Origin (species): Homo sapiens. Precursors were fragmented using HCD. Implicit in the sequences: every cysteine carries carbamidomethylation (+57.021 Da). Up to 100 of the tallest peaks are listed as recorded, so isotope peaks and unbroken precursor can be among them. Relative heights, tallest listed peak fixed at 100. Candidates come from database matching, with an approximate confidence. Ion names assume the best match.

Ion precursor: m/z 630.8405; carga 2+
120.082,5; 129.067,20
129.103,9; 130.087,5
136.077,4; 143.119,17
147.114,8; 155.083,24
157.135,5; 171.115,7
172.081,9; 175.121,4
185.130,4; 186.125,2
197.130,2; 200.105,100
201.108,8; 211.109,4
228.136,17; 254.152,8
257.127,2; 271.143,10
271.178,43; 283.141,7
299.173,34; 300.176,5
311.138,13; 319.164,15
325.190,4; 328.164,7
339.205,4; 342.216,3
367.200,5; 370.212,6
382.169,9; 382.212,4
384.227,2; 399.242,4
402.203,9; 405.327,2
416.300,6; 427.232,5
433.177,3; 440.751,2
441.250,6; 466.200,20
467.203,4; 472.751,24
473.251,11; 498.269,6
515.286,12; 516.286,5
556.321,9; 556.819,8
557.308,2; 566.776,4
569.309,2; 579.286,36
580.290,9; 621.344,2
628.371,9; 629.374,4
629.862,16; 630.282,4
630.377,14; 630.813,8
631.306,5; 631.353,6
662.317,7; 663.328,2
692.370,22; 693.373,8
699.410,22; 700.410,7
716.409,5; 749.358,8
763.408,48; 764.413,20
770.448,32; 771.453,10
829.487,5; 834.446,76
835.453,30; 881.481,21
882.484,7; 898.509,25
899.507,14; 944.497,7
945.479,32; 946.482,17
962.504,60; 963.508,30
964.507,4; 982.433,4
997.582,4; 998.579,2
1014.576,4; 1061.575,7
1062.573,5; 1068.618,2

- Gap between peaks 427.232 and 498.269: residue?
  Spacing 71.037 -> alanine (A), residue mass 71.037.

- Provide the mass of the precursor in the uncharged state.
  Multiplying (m/z − 1.00728) by 2 gives a neutral mass of 1259.666 Da.

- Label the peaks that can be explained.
  147.114,y1
319.164,y3
466.200,y4
579.286,y5
692.370,y6
763.408,y7
834.446,y8
962.504,y9
1061.575,y10
129.067,b2
200.105,b3
299.173,b4
427.232,b5
498.269,b6
569.309,b7
129.103,y1-H2O
130.087,y1-NH3
402.203,y4-CH4SO
515.286,y5-CH4SO
628.371,y6-CH4SO
699.410,y7-CH4SO
770.448,y8-CH4SO
898.509,y9-CH4SO
944.497,y9-H2O
945.479,y9-NH3
472.751,y9-H2O²⁺
997.582,y10-CH4SO
1068.618,y11-CH4SO
271.178,a4
143.119,int(AV-CO)
157.135,int(AI-CO)
171.115,int(AV)
185.130,int(AI)
228.136,int(VQ)
271.143,int(QAA)
370.212,int(AAVQ)
384.227,int(QAAI)
433.177,int(LM(ox)GD)
201.108,b3 isotope
300.176,b4 isotope
467.203,y4 isotope
473.251,y9-H2O²⁺ isotope
516.286,y5-CH4SO isotope
580.290,y5 isotope
629.374,y6-CH4SO isotope
693.373,y6 isotope
700.410,y7-CH4SO isotope
764.413,y7 isotope
771.453,y8-CH4SO isotope
835.453,y8 isotope
899.507,y9-CH4SO isotope
946.482,y9-NH3 isotope
963.508,y9 isotope
964.507,y9 2nd isotope
998.579,y10-CH4SO isotope
1062.573,y10 isotope

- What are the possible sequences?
  GAAVQAAILM(ox)GDK, 99%

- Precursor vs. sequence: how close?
  Theoretical m/z = 630.8345, thus error = +9.6 ppm.

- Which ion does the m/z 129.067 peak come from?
  Peak m/z 129.067 -> b2: the first 2 residues (GA), charge 1+.

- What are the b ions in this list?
  b2, b3, b4, b5, b6 and b7.

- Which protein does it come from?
  Heat shock 70 kDa protein 1-like (HSPA1L, P34931), residues 374 to 386 (not unique: other genes encoding it, 2).